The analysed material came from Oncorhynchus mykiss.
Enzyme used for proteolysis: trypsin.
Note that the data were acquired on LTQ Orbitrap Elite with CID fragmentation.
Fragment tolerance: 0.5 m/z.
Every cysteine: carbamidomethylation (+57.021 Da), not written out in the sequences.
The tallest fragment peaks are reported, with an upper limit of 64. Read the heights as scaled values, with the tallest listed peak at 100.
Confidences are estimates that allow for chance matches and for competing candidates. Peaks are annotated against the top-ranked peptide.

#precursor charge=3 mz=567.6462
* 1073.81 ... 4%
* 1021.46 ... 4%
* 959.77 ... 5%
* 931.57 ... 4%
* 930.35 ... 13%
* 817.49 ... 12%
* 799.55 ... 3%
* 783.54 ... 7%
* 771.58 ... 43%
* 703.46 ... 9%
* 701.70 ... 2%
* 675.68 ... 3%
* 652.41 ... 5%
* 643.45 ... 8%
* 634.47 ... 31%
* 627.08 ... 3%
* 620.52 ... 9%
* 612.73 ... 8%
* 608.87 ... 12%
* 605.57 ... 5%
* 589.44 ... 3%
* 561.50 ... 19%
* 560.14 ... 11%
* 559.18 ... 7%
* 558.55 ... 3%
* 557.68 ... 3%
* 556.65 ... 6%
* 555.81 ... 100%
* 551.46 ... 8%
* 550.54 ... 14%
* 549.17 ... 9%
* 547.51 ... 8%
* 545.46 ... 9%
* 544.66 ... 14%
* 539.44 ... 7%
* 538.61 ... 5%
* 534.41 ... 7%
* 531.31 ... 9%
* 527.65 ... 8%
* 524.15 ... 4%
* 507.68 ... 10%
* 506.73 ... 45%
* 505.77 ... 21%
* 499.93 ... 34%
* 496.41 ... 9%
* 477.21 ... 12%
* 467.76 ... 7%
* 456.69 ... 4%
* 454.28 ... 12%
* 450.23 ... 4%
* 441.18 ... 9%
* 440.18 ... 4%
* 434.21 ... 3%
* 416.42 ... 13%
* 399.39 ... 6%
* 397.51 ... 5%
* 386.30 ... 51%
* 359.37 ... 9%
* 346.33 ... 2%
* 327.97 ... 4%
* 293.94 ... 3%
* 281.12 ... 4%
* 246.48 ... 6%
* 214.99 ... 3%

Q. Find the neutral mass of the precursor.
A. The expression (m/z − 1.00728) × 3 evaluates to 1699.917 Da.

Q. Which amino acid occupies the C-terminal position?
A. Arginine (R)

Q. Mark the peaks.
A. 359.37 = y3 | 416.42 = y4 | 771.58 = y7 | 386.30 = y7(2+) | 499.93 = y10(2+) | 477.21 = b4 | 703.46 = b6 | 817.49 = b8 | 643.45 = b12(2+) | 399.39 = y4-NH3 | 799.55 = b8-H2O | 634.47 = b12-H2O(2+)

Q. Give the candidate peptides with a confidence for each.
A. YEALLLGGLPEEGLAR (prob. 0.99)